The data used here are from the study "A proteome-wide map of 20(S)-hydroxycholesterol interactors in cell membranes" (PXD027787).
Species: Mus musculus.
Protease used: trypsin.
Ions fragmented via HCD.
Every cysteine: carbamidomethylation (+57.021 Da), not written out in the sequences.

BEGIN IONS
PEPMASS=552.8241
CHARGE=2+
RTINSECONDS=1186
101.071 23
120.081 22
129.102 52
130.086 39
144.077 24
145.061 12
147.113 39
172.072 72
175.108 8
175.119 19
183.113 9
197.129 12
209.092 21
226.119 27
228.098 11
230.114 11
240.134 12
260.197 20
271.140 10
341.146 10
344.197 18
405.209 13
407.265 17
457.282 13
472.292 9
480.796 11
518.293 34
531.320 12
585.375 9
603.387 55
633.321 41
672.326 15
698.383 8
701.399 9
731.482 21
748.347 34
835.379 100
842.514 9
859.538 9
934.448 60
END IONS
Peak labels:
y(1) 147.113
y(2) 260.197
y(3) 407.265
y(5) 603.387
y(6) 731.482
y(7) 859.538
y(8)^2 480.796
b(1) 145.061
b(6) 698.383
y(1)-H2O 129.102
y(1)-NH3 130.086
y(7)-NH3 842.514
b(2)-H2O 228.098
internal PVF 344.197
internal PVFL 457.282
internal KPVF 472.292
imm Q 101.071
imm F 120.081
Proposed peptide: [Carbamyl]-TTQKPVFLK - 0.90
Mods: carbamylation on the N-terminus | Chemical formula: C51H85N13O14 | Theoretical neutral mass: 1103.6339 Da | Mass error: -0.2 ppm | Intensity explained: 41% | Observed mass: 1103.634 Da